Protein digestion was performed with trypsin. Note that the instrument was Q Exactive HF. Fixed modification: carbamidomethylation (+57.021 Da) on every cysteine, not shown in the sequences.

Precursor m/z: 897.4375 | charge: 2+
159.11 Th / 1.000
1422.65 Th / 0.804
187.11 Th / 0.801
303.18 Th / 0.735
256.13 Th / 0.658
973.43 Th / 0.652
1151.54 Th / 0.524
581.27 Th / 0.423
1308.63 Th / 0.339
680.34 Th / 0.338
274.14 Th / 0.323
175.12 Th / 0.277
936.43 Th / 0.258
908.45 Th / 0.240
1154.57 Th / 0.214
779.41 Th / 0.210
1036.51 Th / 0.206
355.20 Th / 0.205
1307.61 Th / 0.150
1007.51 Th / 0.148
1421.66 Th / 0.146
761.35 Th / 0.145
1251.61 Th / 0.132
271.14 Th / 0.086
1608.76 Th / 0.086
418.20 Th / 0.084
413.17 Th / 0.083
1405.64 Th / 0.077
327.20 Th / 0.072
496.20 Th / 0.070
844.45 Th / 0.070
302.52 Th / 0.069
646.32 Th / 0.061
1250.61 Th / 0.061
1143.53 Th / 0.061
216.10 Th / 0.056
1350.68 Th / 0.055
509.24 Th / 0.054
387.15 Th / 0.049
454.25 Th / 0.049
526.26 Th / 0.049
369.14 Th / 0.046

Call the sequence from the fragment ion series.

Precursor m/z = 897.4375, charge = 2+, neutral mass = 1792.860 Da.

Reading from the C-terminal end, the y series starts at water plus a proton (19.018):
y1 175.12: +156.10 = R
y ion 303.18: +128.06 = maybe Q, or A + G; order not shown
y ion 418.20: +115.02 = D
y ion 581.27: +163.07 = Y
y ion 680.34: +99.07 = V
y ion 779.41: +99.07 = V
y ion 908.45: +129.04 = E
y ion 1036.51: +128.06 = Q
y ion 1151.54: +115.03 = D
y ion 1250.61: +99.07 = V
y ion 1307.61: +57.00 = G
y ion 1421.66: +114.05 = N
From the final y ion to the whole peptide (MH+): 372.21 = a gap that this step does not resolve

b series (read from the N-terminus; start 1.007, a proton):
b2 187.11: +186.10 = maybe S + V; order not shown
b3 274.14: +87.03 = S

Across the two ladders, b 274.14 to the complement of y 1421.66: 99.08 = V

From these steps alone: [gap 186.10]SVNGVDQEVVYD[gap 128.06]R.

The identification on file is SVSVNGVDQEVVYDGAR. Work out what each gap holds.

SV accounts for the 186.10 gap (calc. 186.100).
GA accounts for the 128.06 gap (calc. 128.059).
Whole peptide: calculated 1792.859 Da, measured 1792.860.

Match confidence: very high
Peaks accounted for: 159.11 [a2] | 187.11 [b2] | 303.18 [y3] | 256.13 [b3-H2O] | 1151.54 [y10] | 581.27 [y5] | 680.34 [y6] | 274.14 [b3] | 175.12 [y1] | 908.45 [y8] | 779.41 [y7] | 1036.51 [y9] | 355.20 [b4-H2O] | 1307.61 [y12] | 1421.66 [y13] | 271.14 [int(VNG)] | 418.20 [y4] | 1250.61 [y11] | 526.26 [b6-H2O]
Likely also present: KYDDVDSIPEGETVAVPDDASNQAR, charge 3, m/z 897.75; its peaks: 761.35 [y7] | 936.43 [b8] | 973.43 [y9] | 1143.53 [y11]